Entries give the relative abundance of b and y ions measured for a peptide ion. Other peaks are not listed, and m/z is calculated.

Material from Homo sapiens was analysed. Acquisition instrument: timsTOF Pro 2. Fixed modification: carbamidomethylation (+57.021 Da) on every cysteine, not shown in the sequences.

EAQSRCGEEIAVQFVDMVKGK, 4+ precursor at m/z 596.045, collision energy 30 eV
(1330.606,23) (b12+)
(1231.537,16) (b11+)
(1221.666,18) (y11+)
(1160.500,6) (b10+)
(1150.629,37) (y10+)
(1051.560,12) (y9+)
(1047.416,32) (b9+)
(983.498,28) (y17++)
(923.502,99) (y8+)
(918.373,19) (b8+)
(905.447,24) (y16++)
(825.432,34) (y15++)
(789.331,16) (b7+)
(776.433,45) (y7+)
(732.400,31) (y13++)
(729.836,47) (b13++)
(677.365,56) (y6+)
(667.879,53) (y12++)
(665.806,34) (b12++)
(616.272,73) (b11++)
(611.337,100) (y11++)
(580.754,45) (b10++)
(575.818,36) (y10++)
(572.279,19) (b5+)
(562.338,53) (y5+)
(526.284,41) (y9++)
(524.212,69) (b9++)
(462.255,21) (y8++)
(459.690,56) (b8++)
(431.298,27) (y4+)
(416.178,28) (b4+)
(388.720,26) (y7++)
(339.186,65) (y6++)
(332.229,57) (y3+)
(329.146,44) (b3+)
(201.087,36) (b2+)

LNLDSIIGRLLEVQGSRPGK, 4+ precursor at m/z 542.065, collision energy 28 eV
(957.511,27) (y9+)
(913.018,72) (y17++)
(855.505,38) (y16++)
(828.469,39) (y8+)
(811.989,58) (y15++)
(811.467,25) (b15++)
(755.447,80) (y14++)
(729.400,29) (y7+)
(698.905,100) (y13++)
(669.393,32) (b12++)
(601.342,20) (y6+)
(548.330,42) (b10++)
(544.320,25) (y5+)
(543.277,54) (b5+)
(535.801,52) (y10++)
(457.288,30) (y4+)
(414.738,49) (y8++)
(365.204,24) (y7++)
(341.218,45) (b3+)

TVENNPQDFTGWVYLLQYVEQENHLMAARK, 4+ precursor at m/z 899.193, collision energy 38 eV
(1389.607,26) (b12+)
(1224.628,38) (y20++)
(1203.528,26) (b11+)
(1197.616,16) (y10+)
(1103.078,36) (y18++)
(1053.544,14) (y17++)
(1045.458,9) (b9+)
(972.012,55) (y16++)
(915.470,36) (y15++)
(898.390,20) (b8+)
(858.928,38) (y14++)
(794.899,100) (y13++)
(713.367,40) (y12++)
(663.833,35) (y11++)
(655.305,14) (b6+)
(599.311,18) (y10++)
(576.329,37) (y5+)
(558.252,22) (b5+)
(445.288,22) (y4+)

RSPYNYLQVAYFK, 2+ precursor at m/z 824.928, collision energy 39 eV
(1502.743,49) (b12+)
(1355.674,51) (b11+)
(1192.611,48) (b10+)
(1121.574,50) (b9+)
(1022.505,53) (b8+)
(894.447,49) (b7+)
(781.363,40) (b6+)
(627.350,100) (y5+)
(618.299,81) (b5+)
(528.282,53) (y4+)
(294.181,60) (y2+)

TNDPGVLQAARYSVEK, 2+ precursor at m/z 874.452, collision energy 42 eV
(1601.792,45) (b15+)
(1164.637,91) (y10+)
(923.495,37) (y8+)
(781.420,75) (y6+)
(697.352,95) (b7+)
(584.267,100) (b6+)
(485.199,96) (b5+)
(462.256,95) (y4+)

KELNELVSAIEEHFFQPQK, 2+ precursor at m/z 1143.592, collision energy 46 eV
(1559.785,100) (y13+)
(1460.717,41) (y12+)
(1302.648,56) (y10+)
(1189.564,67) (y9+)
(1097.620,62) (b10+)
(1060.521,99) (y8+)
(984.536,51) (b9+)
(913.499,87) (b8+)
(826.467,24) (b7+)
(794.420,79) (y6+)
(372.224,88) (y3+)

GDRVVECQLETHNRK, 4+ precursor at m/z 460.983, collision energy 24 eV
(1186.552,21) (b10+)
(897.490,68) (y7+)
(784.406,54) (y6+)
(707.349,48) (y11++)
(657.815,70) (y10++)
(656.336,95) (b6+)
(655.363,49) (y5+)
(593.293,68) (y9++)
(554.316,83) (y4+)
(527.294,64) (b5+)
(513.278,58) (y8++)
(449.249,75) (y7++)
(428.225,89) (b4+)
(417.257,100) (y3+)
(408.687,79) (b7++)
(329.157,60) (b3+)
(328.185,62) (y5++)